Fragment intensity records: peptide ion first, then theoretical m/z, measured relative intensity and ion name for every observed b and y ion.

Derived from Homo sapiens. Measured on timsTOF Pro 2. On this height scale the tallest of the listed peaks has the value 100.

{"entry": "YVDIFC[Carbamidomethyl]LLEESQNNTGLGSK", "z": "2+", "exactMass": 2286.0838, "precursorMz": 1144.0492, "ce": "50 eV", "mz": [378.166, 461.272, 491.250, 562.320, 790.405, 798.349, 911.433, 918.464, 1005.496, 1024.517, 1134.539, 1263.581, 1376.665, 1649.780], "int": [88, 100, 47, 58, 66, 74, 69, 53, 54, 70, 61, 23, 51, 61], "ann": ["b3", "y5", "b4", "y6", "y8", "b6", "b7", "y9", "y10", "b8", "y11", "y12", "y13", "y15"]}

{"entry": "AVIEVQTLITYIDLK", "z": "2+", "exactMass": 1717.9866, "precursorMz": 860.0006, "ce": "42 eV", "mz": [284.197, 413.239, 488.308, 640.366, 651.371, 752.419, 978.587, 1207.693], "int": [100, 66, 66, 38, 51, 11, 41, 33], "ann": ["b3", "b4", "y4", "b6", "y5", "y6", "y8", "y10"]}

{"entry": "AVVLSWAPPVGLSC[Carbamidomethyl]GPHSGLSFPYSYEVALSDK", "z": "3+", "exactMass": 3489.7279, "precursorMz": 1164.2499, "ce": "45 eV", "mz": [383.265, 656.377, 727.414, 924.467, 1107.512, 1174.563, 1236.081, 1382.668, 1418.187, 1418.684], "int": [63, 48, 64, 34, 18, 100, 48, 56, 12, 43], "ann": ["b4", "b6", "b7", "y8", "y20^2", "y10", "y23^2", "y26^2", "y27^2", "y12"]}

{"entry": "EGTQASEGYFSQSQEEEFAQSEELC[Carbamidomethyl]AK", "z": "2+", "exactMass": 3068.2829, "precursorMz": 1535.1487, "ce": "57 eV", "mz": [703.289, 749.350, 836.382, 923.374, 964.440, 1035.478, 1070.443, 1182.546, 1440.631], "int": [48, 93, 70, 67, 73, 43, 10, 100, 71], "ann": ["b7", "y6", "y7", "b9", "y8", "y9", "b10", "y10", "y12"]}

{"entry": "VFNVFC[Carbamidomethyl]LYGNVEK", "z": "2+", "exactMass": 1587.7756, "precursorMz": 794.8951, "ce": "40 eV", "mz": [247.144, 361.187, 375.224, 460.255, 489.267, 546.288, 607.324, 709.352, 767.354, 822.436, 880.439, 982.466, 1100.523, 1129.535, 1228.603, 1313.635, 1342.646, 1489.714], "int": [33, 86, 23, 32, 22, 44, 23, 60, 45, 71, 27, 55, 18, 100, 6, 15, 31, 21], "ann": ["b2", "b3", "y3", "b4", "y4", "y5", "b5", "y6", "b6", "y7", "b7", "y8", "b9", "y9", "y10", "b11", "y11", "y12"]}

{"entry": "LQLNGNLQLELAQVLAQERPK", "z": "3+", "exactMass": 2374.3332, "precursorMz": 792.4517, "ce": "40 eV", "mz": [242.150, 244.166, 355.234, 364.706, 400.267, 421.248, 469.277, 470.782, 526.298, 529.309, 534.812, 570.330, 626.872, 640.341, 657.368, 691.394, 728.405, 747.936, 753.425, 811.965, 841.489, 868.507, 881.484, 925.528, 940.557, 954.039, 994.568, 1011.061, 1066.595, 1067.603, 1068.616, 1115.121, 1123.611, 1131.632, 1139.653, 1236.695, 1252.737, 1307.732, 1381.780, 1435.790, 1494.864, 1622.922], "int": [71, 17, 22, 23, 22, 11, 27, 21, 12, 22, 14, 22, 18, 39, 50, 50, 79, 52, 11, 58, 72, 51, 9, 27, 45, 65, 25, 100, 9, 97, 54, 10, 17, 6, 35, 9, 8, 10, 21, 3, 15, 2], "ann": ["b2", "y2", "b3", "y6^2", "y3", "y7^2", "b4", "y8^2", "b5", "y4", "y9^2", "y10^2", "y11^2", "b6", "y5", "y12^2", "y6", "y13^2", "b7", "y14^2", "y7", "y15^2", "b8", "y16^2", "y8", "y17^2", "b9", "y18^2", "b19^2", "y19^2", "y9", "b20^2", "b10", "y20^2", "y10", "b11", "y11", "b12", "y12", "b13", "y13", "y14"]}